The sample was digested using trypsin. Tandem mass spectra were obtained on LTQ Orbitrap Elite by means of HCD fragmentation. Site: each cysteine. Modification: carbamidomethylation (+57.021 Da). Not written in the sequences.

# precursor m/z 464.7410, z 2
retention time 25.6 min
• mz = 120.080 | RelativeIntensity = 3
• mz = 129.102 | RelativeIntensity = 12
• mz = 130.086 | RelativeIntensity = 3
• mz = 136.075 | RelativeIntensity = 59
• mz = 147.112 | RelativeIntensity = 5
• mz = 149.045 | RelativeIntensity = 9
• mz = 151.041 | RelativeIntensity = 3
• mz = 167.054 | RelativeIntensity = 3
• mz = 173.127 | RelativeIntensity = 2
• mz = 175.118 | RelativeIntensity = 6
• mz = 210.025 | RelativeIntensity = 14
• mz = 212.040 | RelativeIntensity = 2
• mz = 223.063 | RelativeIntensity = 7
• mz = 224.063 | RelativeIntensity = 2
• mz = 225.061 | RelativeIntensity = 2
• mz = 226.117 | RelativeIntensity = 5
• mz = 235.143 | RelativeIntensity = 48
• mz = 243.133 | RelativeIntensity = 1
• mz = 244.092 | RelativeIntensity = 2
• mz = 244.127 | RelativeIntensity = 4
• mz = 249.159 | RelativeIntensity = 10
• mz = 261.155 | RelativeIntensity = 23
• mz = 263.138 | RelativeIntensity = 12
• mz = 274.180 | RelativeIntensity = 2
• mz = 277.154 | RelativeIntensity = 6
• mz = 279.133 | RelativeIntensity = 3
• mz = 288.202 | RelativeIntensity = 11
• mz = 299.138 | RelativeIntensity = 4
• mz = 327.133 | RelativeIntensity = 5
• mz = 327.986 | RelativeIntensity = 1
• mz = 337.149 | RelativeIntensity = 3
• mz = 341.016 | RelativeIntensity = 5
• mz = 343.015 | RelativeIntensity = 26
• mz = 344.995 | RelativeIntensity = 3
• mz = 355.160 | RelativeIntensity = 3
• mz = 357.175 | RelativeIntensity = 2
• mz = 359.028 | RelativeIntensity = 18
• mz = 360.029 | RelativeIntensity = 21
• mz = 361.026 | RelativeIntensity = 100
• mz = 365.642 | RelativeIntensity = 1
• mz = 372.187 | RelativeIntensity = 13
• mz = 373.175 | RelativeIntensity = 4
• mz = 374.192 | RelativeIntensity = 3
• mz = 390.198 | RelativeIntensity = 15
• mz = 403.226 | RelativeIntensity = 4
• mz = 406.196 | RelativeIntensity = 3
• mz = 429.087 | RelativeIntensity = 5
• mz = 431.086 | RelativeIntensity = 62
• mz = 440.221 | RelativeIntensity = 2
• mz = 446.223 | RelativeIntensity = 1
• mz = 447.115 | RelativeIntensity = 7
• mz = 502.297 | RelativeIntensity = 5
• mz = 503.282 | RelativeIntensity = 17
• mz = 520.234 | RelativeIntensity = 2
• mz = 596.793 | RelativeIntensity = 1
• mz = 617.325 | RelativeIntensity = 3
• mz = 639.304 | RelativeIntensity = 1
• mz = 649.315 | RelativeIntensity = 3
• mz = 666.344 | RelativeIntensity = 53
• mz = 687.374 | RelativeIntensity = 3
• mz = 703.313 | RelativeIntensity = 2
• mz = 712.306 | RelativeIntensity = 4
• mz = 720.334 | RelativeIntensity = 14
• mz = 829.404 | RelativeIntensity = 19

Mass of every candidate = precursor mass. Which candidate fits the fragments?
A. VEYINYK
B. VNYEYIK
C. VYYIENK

(C)

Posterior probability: 99%
Interpreted peaks: 136.08 -> immonium Y, 666.34 -> y5, 235.14 -> a2, 261.16 -> y2, 829.40 -> y6, 503.28 -> y4, 390.20 -> y3, 372.19 -> y3-18, 129.10 -> y1-18, 263.14 -> b2, 249.16 -> internal YI-28, 277.15 -> internal YI, 147.11 -> y1, 327.13 -> internal YY, 299.14 -> internal YY-28, 244.13 -> y2-17, 373.18 -> y3-17, 649.32 -> y5-17, 406.20 -> internal YIE, 130.09 -> y1-17, 244.09 -> internal EN, 357.18 -> internal IEN, 243.13 -> internal IE